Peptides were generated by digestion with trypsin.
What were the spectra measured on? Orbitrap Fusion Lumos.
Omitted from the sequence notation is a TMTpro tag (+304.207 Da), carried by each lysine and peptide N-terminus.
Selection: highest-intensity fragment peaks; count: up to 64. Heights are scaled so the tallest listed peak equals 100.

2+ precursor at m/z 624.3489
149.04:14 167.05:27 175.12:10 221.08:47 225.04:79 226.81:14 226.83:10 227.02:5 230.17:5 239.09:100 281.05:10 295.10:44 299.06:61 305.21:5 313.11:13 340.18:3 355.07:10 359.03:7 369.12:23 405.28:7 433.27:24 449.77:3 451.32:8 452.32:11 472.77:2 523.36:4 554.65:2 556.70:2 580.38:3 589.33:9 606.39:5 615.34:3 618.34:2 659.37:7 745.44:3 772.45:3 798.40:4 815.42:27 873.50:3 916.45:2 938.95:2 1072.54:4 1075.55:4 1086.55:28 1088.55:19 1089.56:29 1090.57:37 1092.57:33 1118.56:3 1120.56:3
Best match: QPELTAER
How sure: very likely, 90%
Competing matches: -
Monoisotopic mass: 1246.6842 Da | Intensity explained: 13% | Precursor neutral mass: 1246.683 Da
Marked peaks:
149.04 14 ?
167.05 27 ?
175.12 10 y1
221.08 47 ?
225.04 79 ?
226.81 14 ?
226.83 10 ?
227.02 5 ?
230.17 5 ?
239.09 100 ?
281.05 10 ?
295.10 44 ?
299.06 61 ?
305.21 5 cleaved tag
313.11 13 ?
340.18 3 ?
355.07 10 ?
359.03 7 ?
369.12 23 ?
405.28 7 a1
433.27 24 b1
449.77 3 ?
451.32 8 ?
452.32 11 ?
472.77 2 ?
523.36 4 ?
554.65 2 ?
556.70 2 ?
580.38 3 ?
589.33 9 y5
606.39 5 ?
615.34 3 precursor-H2O²⁺
618.34 2 ?
659.37 7 b3
745.44 3 ?
772.45 3 b4
798.40 4 y7-NH3
815.42 27 y7
873.50 3 b5
916.45 2 ?
938.95 2 ?
1072.54 4 ?
1075.55 4 ?
1086.55 28 ?
1088.55 19 ?
1089.56 29 ?
1090.57 37 ?
1092.57 33 ?
1118.56 3 ?
1120.56 3 ?